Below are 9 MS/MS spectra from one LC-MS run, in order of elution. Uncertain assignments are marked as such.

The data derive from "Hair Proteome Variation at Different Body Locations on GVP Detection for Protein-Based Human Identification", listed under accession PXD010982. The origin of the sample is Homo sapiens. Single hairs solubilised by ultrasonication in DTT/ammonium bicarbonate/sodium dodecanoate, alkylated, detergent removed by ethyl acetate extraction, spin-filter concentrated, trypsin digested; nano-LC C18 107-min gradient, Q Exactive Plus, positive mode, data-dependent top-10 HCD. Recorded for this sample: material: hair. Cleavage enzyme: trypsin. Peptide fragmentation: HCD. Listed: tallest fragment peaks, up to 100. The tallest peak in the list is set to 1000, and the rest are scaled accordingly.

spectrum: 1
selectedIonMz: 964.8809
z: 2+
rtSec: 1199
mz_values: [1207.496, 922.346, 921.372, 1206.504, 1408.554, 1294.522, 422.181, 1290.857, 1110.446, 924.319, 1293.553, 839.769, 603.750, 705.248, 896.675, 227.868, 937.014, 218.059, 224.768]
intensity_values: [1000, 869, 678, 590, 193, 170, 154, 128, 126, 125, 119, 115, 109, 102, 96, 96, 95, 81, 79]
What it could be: {"GC(cam)TTTNSPSTPC(cam)QN(deam)C(cam)SR": "75%", "GC(cam)TTTNSPSTPC(cam)Q(deam)NC(cam)SR": "10%"}
Too few site-determining ions to place the modification firmly.
Observed mass: 1927.747 Da
Peak identities under the best match: 218.059 -> b2, 422.181 -> y3, 705.248 -> b7-17, 922.346 -> y7, 1110.446 -> y9, 1207.496 -> y10, 1294.522 -> y11, 1408.554 -> y12

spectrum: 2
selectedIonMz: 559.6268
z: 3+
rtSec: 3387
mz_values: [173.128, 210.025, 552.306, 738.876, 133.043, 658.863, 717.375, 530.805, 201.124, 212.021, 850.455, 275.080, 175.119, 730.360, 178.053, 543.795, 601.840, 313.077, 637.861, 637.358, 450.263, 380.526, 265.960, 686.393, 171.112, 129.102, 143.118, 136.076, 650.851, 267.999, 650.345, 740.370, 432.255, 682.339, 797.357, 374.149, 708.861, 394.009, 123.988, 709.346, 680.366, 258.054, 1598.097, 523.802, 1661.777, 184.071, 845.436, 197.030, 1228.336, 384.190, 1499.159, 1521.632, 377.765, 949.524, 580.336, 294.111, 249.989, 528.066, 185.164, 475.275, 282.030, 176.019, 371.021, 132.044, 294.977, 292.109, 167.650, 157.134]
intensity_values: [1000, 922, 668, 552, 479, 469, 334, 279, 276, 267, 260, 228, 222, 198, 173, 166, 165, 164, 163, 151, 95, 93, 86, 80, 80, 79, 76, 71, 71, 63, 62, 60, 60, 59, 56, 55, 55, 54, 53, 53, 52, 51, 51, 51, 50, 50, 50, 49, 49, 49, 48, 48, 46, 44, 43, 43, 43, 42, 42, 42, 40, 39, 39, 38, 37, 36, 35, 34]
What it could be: {"SLC(cam)NVGFGRPR(cit)VASR": "85%"}
Bond coverage: 8 of 14
Observed mass: 1675.859 Da
Peak identities: 133.043 -> immonium C(cam), 143.118 -> VA-28 internal, 171.112 -> VA internal, 173.128 -> a2, 175.119 -> y1, 201.124 -> b2, 275.080 -> C(cam)N internal, 374.149 -> C(cam)NV internal, 432.255 -> y4, 450.263 -> y8^2, 543.795 -> y10-17^2, 552.306 -> y10^2, 601.840 -> y11^2, 650.345 -> y12-17^2, 650.851 -> y12-17^2 isotope, 658.863 -> y12^2, 686.393 -> y6, 730.360 -> y13-17^2, 738.876 -> y13^2

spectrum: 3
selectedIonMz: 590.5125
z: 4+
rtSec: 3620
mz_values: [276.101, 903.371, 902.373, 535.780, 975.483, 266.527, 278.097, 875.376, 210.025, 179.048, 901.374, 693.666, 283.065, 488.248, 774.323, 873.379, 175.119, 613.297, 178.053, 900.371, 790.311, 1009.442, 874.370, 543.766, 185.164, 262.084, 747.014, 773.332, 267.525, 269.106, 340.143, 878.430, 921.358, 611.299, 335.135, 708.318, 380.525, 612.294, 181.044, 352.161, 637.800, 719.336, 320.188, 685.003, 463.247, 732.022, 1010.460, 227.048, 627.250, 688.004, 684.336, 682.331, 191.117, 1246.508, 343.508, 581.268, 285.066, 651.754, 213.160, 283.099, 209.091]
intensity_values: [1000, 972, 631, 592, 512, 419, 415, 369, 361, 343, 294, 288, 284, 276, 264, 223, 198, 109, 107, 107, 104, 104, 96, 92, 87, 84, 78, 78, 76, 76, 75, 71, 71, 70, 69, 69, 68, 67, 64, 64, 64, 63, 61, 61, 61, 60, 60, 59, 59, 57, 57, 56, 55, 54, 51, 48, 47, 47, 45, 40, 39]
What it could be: {"MHAVN(deam)GYM(ox)YGNQPGLNMC(cam)KR with an M+1 precursor": "90%"}
Bond coverage: 10 of 19
Observed mass: 2358.021 Da (M+1 peak)
Peak identities: 175.119 -> y1, 269.106 -> b2, 340.143 -> b3, 463.247 -> y3, 488.248 -> y8^2, 543.766 -> y9-17^2, 637.800 -> y11^2, 708.318 -> y5, 719.336 -> y12^2, 774.323 -> b7, 874.370 -> b16-17^2, 878.430 -> y7, 921.358 -> b8, 975.483 -> y8

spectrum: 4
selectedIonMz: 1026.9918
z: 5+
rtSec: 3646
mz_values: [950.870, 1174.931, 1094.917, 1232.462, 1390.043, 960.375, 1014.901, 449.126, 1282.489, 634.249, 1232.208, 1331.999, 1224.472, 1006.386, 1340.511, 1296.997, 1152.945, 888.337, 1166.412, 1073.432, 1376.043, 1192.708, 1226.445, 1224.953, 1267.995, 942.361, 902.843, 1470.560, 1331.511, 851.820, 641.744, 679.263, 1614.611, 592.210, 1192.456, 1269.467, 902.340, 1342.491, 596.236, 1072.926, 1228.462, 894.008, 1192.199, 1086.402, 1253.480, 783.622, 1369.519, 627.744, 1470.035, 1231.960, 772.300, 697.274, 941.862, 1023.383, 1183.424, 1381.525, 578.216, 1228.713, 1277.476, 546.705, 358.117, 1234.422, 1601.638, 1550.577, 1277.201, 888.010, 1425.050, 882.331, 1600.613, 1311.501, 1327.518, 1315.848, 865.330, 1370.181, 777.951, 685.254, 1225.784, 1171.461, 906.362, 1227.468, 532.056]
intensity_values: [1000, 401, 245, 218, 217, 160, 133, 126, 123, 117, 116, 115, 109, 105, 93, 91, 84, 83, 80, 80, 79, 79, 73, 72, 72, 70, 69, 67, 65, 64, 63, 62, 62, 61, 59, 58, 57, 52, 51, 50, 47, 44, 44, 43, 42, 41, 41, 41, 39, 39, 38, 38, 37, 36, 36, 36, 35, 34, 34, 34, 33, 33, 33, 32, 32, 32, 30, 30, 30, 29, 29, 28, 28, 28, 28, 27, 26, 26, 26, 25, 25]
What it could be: {"TTC(cam)C(cam)RPSC(cam)C(cam)VSSC(cam)FRPQC(cam)C(cam)QSVYC(cam)QPTC(cam)C(cam)RPSC(cam)GQTTC(cam)C(cam)R with an M+1 precursor": "85%"}
Bond coverage: 19 of 39
Observed mass: 5129.923 Da (M+1 peak)
Peak identities: 449.126 -> QC(cam)C(cam) internal, 578.216 -> y4-18, 592.210 -> b9^2, 596.236 -> y4, 634.249 -> y15^3, 641.744 -> b10^2, 679.263 -> b5, 685.254 -> b11^2, 697.274 -> y5, 851.820 -> y13^2, 865.330 -> y7-17, 882.331 -> b14^2, 894.008 -> b21^3, 902.340 -> y14^2, 902.843 -> y14^2 isotope, 941.862 -> y15-18^2, 942.361 -> y15-17^2, 950.870 -> y15^2, 960.375 -> b15^2, 1006.386 -> y16-17^2, 1014.901 -> y16^2, 1023.383 -> b8, 1072.926 -> b17^2, 1073.432 -> b17^2 isotope, 1086.402 -> y17-17^2, 1094.917 -> y17^2, 1152.945 -> b18^2, 1183.424 -> b9, 1282.489 -> b10, 1296.997 -> b20^2, 1331.511 -> b21-18^2, 1331.999 -> b21-17^2, 1340.511 -> b21^2, 1369.519 -> b11, 1381.525 -> b22-17^2, 1390.043 -> b22^2

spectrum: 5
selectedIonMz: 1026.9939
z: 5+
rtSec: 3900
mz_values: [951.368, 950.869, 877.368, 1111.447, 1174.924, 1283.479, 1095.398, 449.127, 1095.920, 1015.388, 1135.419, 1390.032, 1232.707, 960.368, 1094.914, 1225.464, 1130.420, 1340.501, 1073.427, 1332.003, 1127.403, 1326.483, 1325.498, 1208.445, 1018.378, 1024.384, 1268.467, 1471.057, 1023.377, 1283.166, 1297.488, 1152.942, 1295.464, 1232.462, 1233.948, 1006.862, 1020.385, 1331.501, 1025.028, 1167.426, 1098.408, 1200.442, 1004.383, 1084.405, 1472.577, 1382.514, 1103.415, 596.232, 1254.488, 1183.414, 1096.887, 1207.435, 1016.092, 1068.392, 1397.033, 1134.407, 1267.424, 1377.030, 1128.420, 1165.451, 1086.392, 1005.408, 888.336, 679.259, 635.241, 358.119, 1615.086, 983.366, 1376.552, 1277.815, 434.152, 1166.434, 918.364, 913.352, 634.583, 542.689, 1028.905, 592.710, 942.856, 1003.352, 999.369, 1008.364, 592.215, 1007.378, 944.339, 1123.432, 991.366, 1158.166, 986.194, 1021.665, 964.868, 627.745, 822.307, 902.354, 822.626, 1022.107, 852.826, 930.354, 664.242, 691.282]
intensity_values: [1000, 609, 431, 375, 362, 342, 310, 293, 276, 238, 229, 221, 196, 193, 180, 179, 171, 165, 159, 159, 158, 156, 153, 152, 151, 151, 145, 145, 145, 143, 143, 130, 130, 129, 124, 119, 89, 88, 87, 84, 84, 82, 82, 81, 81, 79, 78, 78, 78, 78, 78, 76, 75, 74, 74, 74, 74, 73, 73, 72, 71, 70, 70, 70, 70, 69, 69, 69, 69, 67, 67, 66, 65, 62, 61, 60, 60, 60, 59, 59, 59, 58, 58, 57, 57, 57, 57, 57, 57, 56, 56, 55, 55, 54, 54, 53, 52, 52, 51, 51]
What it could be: {"TTC(cam)C(cam)RPSC(cam)C(cam)VSSC(cam)FRPQC(cam)C(cam)QSVYC(cam)Q(deam)PTC(cam)C(cam)RPSC(cam)GQTTC(cam)C(cam)R": "75%", "TTC(cam)C(cam)RPSC(cam)C(cam)VSSC(cam)FRPQC(cam)C(cam)QSVYC(cam)QPTC(cam)C(cam)RPSC(cam)GQ(deam)TTC(cam)C(cam)R": "10%"}
Too few site-determining ions to place the modification firmly.
Observed mass: 5129.933 Da
Peak identities under the best match: 449.127 -> QC(cam)C(cam) internal, 592.215 -> b9^2, 596.232 -> y4, 679.259 -> b5, 822.307 -> b19^3, 902.354 -> y14^2, 950.869 -> y15^2, 951.368 -> b15-18^2, 960.368 -> b15^2, 1006.862 -> y16-17^2, 1015.388 -> y16^2, 1023.377 -> b8, 1024.384 -> y8-18, 1086.392 -> y17-18^2, 1095.398 -> y17^2, 1123.432 -> y26^3, 1152.942 -> b18^2, 1183.414 -> b9, 1208.445 -> y10-18, 1283.479 -> p^4, 1325.498 -> y21-17^2, 1331.501 -> b21-18^2, 1332.003 -> b21-17^2, 1340.501 -> b21^2, 1390.032 -> b22^2

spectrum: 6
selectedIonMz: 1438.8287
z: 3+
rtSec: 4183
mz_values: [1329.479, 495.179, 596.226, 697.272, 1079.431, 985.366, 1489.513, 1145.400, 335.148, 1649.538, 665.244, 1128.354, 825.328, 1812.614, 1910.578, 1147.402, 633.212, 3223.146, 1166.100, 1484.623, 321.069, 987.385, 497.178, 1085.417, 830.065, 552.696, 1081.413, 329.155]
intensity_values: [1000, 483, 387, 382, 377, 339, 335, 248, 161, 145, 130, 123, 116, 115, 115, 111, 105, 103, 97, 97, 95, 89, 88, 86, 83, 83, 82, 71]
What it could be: {"VNSC(cam)C(cam)GSVC(cam)SDQGC(cam)GQDLC(cam)QETC(cam)C(cam)C(cam)PSC(cam)C(cam)QTTC(cam)C(cam)R with an M+3 precursor": "45%", "VN(deam)SC(cam)C(cam)GSVC(cam)SDQGC(cam)GQDLC(cam)QETC(cam)C(cam)C(cam)PSC(cam)C(cam)QTTC(cam)C(cam)R with an M+2 precursor": "25%", "VNSC(cam)C(cam)GSVC(cam)SDQGC(cam)GQDLC(cam)Q(deam)ETC(cam)C(cam)C(cam)PSC(cam)C(cam)QTTC(cam)C(cam)R with an M+2 precursor": "5%", "VNSC(cam)C(cam)GSVC(cam)SDQ(deam)GC(cam)GQDLC(cam)QETC(cam)C(cam)C(cam)PSC(cam)C(cam)QTTC(cam)C(cam)R with an M+2 precursor": "5%"}
The 1 Da shift has two readings: isotope or deamidation.
Observed mass: 4313.464 Da (M+3 peak)
Peak identities under the best match: 321.069 -> C(cam)C(cam) internal, 335.148 -> y2, 495.179 -> y3, 596.226 -> y4, 633.212 -> PSC(cam)C(cam)Q internal, 665.244 -> y10^2, 697.272 -> y5, 825.328 -> y6, 985.366 -> y7, 1128.354 -> y8-17, 1145.400 -> y8, 1329.479 -> y10, 1489.513 -> y11, 1649.538 -> y12

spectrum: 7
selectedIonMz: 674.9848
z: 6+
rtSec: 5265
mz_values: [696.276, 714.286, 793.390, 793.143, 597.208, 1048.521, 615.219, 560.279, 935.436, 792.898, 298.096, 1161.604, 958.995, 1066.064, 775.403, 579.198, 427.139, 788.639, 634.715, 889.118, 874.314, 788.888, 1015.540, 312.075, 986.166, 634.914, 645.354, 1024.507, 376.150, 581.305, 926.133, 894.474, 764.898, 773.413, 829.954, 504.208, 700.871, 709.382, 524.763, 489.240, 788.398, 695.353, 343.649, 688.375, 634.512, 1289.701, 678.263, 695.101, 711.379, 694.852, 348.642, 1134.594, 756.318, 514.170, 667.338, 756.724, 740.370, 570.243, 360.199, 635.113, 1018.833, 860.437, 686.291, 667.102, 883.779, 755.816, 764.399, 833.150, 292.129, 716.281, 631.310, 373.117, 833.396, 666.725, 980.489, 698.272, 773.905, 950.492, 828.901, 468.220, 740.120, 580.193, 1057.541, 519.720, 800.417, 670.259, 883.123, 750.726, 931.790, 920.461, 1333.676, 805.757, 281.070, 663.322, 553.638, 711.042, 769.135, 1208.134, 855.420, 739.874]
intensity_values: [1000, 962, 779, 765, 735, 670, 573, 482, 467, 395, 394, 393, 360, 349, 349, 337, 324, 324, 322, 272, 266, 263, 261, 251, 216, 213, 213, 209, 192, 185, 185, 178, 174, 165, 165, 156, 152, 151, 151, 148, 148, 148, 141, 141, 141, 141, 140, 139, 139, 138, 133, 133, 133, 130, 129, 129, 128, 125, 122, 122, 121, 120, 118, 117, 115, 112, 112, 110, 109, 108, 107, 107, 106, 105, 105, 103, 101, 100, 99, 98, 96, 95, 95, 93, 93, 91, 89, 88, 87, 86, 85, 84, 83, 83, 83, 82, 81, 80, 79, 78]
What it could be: {"C(cam)HESTVC(cam)PDYQSYFHTIEELQQKILC(cam)SKAENAR with an M+3 precursor": "98%"}
Bond coverage: 27 of 32
Observed mass: 4043.865 Da (M+3 peak)
Peak identities: 292.129 -> YQ internal, 298.096 -> b2, 348.642 -> b6-18^2, 360.199 -> y3, 373.117 -> C(cam)PD internal, 376.150 -> PDY internal, 427.139 -> b3, 468.220 -> y8^2, 489.240 -> y4, 504.208 -> PDYQ internal, 514.170 -> b4, 524.763 -> y9^2, 553.638 -> y14^3, 560.279 -> y5, 581.305 -> y10^2, 597.208 -> b5-18, 615.219 -> b5, 645.354 -> y11^2, 686.291 -> a6, 688.375 -> y6, 696.276 -> b6-18, 700.871 -> y12-17^2, 709.382 -> y12^2, 711.042 -> y18^3, 711.379 -> y18^3 isotope, 714.286 -> b6, 756.724 -> y19^3, 764.399 -> y13-18^2, 764.898 -> y13-17^2, 773.413 -> y13^2, 775.403 -> y7, 805.757 -> y20^3, 829.954 -> y14^2, 874.314 -> b7, 889.118 -> y22^3, 894.474 -> y15^2, 935.436 -> y8, 950.492 -> y16-17^2, 958.995 -> y16^2, 986.166 -> y24^3, 1015.540 -> y17^2, 1024.507 -> y25^3, 1048.521 -> y9, 1057.541 -> y18-17^2, 1066.064 -> y18^2, 1134.594 -> y19^2, 1161.604 -> y10, 1208.134 -> y20^2, 1289.701 -> y11

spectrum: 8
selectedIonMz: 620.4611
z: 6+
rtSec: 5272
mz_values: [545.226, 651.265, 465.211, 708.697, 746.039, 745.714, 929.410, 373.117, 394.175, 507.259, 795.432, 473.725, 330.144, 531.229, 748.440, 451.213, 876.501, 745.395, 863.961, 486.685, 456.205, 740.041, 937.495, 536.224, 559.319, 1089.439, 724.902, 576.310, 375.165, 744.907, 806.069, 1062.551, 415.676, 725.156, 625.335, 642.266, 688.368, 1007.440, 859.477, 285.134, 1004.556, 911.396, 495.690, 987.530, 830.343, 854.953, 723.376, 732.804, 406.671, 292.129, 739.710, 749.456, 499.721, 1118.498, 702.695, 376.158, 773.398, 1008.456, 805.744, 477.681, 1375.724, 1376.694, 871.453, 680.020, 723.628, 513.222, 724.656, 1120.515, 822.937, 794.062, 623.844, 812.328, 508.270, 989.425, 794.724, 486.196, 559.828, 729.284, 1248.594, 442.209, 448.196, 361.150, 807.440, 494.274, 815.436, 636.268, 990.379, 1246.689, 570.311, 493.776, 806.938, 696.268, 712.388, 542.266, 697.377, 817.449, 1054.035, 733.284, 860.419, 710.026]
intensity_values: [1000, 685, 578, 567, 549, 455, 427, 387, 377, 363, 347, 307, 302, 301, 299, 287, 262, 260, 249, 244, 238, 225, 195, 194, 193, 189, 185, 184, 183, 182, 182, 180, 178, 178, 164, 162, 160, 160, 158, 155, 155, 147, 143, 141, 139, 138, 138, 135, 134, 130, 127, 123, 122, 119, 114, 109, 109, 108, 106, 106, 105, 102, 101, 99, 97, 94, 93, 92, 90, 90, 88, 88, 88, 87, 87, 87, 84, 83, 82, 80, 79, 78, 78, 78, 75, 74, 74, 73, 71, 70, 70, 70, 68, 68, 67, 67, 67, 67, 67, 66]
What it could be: {"SKC(cam)HESTVC(cam)PDYQSYFHTIEELQQKILC(cam)SK with an M+2 precursor": "99%"}
Bond coverage: 20 of 29
Observed mass: 3716.723 Da (M+2 peak)
Peak identities: 285.134 -> FH internal, 292.129 -> YQ internal, 373.117 -> C(cam)PD internal, 394.175 -> y3, 406.671 -> b7-18^2, 415.676 -> b7^2, 448.196 -> YFH internal, 456.205 -> b8-18^2, 465.211 -> b8^2, 493.776 -> y8-18^2, 494.274 -> y8-18^2 isotope, 507.259 -> y4, 513.222 -> b4, 536.224 -> b9-18^2, 545.226 -> b9^2, 559.319 -> y9^2, 576.310 -> y14^3, 623.844 -> y10^2, 625.335 -> y15^3, 642.266 -> b5, 651.265 -> b11^2, 688.368 -> y11^2, 708.697 -> y17^3, 732.804 -> b12^2, 744.907 -> y12^2, 748.440 -> y6, 795.432 -> y13^2, 805.744 -> y19^3, 812.328 -> b7-18, 830.343 -> b7, 854.953 -> y14-18^2, 859.477 -> y7-17, 863.961 -> y14^2, 876.501 -> y7, 911.396 -> b8-18, 929.410 -> b8, 937.495 -> y15^2, 987.530 -> y8-17, 1004.556 -> y8, 1054.035 -> y17-17^2, 1062.551 -> y17^2, 1089.439 -> b9, 1246.689 -> y10, 1375.724 -> y11

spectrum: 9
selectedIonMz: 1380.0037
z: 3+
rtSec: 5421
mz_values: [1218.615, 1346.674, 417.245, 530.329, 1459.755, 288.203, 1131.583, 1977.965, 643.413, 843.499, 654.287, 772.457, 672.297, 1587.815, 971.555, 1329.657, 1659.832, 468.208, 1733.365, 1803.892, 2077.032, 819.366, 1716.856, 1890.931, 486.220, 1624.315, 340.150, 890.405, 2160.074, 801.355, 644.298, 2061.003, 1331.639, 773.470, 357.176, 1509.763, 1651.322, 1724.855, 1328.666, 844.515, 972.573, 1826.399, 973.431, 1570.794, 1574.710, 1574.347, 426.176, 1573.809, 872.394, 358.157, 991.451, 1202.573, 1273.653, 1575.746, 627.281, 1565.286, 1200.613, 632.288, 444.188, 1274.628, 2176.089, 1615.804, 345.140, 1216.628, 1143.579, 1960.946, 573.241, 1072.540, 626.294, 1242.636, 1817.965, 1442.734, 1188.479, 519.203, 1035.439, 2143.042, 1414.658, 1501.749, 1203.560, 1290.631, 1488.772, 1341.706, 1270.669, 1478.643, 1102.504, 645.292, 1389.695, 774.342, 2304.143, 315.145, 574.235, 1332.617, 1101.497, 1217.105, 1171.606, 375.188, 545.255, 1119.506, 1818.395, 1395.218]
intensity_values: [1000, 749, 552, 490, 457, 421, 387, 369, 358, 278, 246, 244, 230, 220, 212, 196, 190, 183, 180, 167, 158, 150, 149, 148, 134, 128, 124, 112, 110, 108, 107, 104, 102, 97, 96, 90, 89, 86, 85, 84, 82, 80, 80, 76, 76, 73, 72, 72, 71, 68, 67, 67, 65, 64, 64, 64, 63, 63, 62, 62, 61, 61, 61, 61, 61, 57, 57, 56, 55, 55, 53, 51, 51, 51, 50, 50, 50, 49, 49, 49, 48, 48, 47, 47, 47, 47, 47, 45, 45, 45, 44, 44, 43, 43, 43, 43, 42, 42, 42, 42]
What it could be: {"EVEQWFATQTEELNKQVVSSSEQLQSC(cam)QAEIIELR with an M+1 precursor": "99%"}
Bond coverage: 29 of 34
Observed mass: 4136.989 Da (M+1 peak)
Peak identities: 288.203 -> y2, 315.145 -> QW internal, 340.150 -> b3-18, 345.140 -> SEQ internal, 357.176 -> VEQ internal, 358.157 -> b3, 417.245 -> y3, 426.176 -> EQW-18 internal, 444.188 -> EQW internal, 468.208 -> b4-18, 486.220 -> b4, 530.329 -> y4, 643.413 -> y5, 654.287 -> b5-18, 672.297 -> b5, 772.457 -> y6, 801.355 -> b6-18, 819.366 -> b6, 843.499 -> y7, 872.394 -> b7-18, 890.405 -> b7, 971.555 -> y8, 973.431 -> b8-18, 991.451 -> b8, 1101.497 -> b9-18, 1102.504 -> b9-18 isotope, 1119.506 -> b9, 1131.583 -> y9, 1143.579 -> y20-18^2, 1200.613 -> y10-18, 1202.573 -> b21-17^2, 1216.628 -> y21^2, 1218.615 -> y10, 1273.653 -> y22^2, 1328.666 -> y11-18, 1329.657 -> y11-17, 1346.674 -> y11, 1442.734 -> y12-17, 1459.755 -> y12, 1478.643 -> b12, 1509.763 -> y26^2, 1565.286 -> y27-17^2, 1570.794 -> y13-17, 1574.710 -> b13-17, 1587.815 -> y13, 1615.804 -> y28-17^2, 1624.315 -> y28^2, 1651.322 -> y29-17^2, 1659.832 -> y29^2, 1716.856 -> y14, 1724.855 -> y30-17^2, 1733.365 -> y30^2, 1803.892 -> y15, 1826.399 -> y31^2, 1890.931 -> y16, 1960.946 -> y17-17, 1977.965 -> y17, 2061.003 -> b17, 2077.032 -> y18, 2143.042 -> b18-17, 2160.074 -> b18, 2176.089 -> y19, 2304.143 -> y20